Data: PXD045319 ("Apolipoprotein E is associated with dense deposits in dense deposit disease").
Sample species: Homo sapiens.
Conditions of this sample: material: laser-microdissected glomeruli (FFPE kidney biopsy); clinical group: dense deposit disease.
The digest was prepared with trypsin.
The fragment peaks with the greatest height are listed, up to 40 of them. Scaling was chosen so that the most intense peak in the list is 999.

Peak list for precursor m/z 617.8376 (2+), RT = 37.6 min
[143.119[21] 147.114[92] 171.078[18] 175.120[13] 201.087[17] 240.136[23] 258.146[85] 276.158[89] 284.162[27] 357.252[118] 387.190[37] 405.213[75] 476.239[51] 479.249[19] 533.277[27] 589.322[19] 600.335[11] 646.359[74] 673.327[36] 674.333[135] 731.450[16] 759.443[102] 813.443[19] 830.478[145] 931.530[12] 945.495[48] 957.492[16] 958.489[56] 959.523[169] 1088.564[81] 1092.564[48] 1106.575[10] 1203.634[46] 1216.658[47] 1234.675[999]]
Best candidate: QFEKIAEELK
Estimated probability: 50%
Other contenders: QFEKIAELEK, probability 40%
These differ by one swap of neighbours.
Neutral mass: 1233.661 Da
Explained peaks (first sequence): 147.114 [y1]; 533.277 [b4]; 589.322 [y5]; 646.359 [b5]; 1088.564 [b9]; 1234.675 [parent]